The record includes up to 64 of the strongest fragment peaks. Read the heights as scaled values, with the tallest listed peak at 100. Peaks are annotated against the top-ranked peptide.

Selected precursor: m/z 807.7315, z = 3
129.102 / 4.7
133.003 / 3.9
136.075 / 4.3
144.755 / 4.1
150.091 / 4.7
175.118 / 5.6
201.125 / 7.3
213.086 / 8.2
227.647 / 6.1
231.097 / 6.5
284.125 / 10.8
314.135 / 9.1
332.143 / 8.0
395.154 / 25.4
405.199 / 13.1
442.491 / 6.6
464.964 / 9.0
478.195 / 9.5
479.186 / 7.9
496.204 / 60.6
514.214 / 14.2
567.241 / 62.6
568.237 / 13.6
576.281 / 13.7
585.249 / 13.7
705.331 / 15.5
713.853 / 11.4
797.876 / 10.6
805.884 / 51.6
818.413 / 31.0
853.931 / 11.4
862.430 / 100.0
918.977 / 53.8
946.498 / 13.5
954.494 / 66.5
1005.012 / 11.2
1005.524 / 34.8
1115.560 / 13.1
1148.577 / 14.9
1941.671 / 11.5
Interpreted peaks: 136.075 [imm. Y], 213.086 [internal-TE-H2O], 231.097 [internal-TE], 284.125 [b3], 314.135 [internal-TET-H2O], 332.143 [internal-TET], 395.154 [b4-H2O], 496.204 [b5-H2O], 514.214 [b5], 567.241 [b6-H2O], 585.249 [b6], 805.884 [y13^2], 818.413 [y6], 853.931 [y14-NH3^2], 862.430 [y14^2], 918.977 [y15^2], 946.498 [y7], 954.494 [y16^2], 1005.012 [y17^2], 1148.577 [y9]
First choice: (pyro)-QATETAILNANYMAKRLETHY
Confidence in the match: 90%
PTMs: cyclisation to pyroglutamate on the N-terminus
Elemental formula: C106H165N29O34S
Monoisotopic mass: 2420.1794 Da
Error: -2.8 ppm
Explained intensity: 74%
Stretches of unproven order: Q1-T3, N9-Y12, M13-A14, R16-Y21

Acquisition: Taxonomy: Homo sapiens. Fragmentation used: HCD.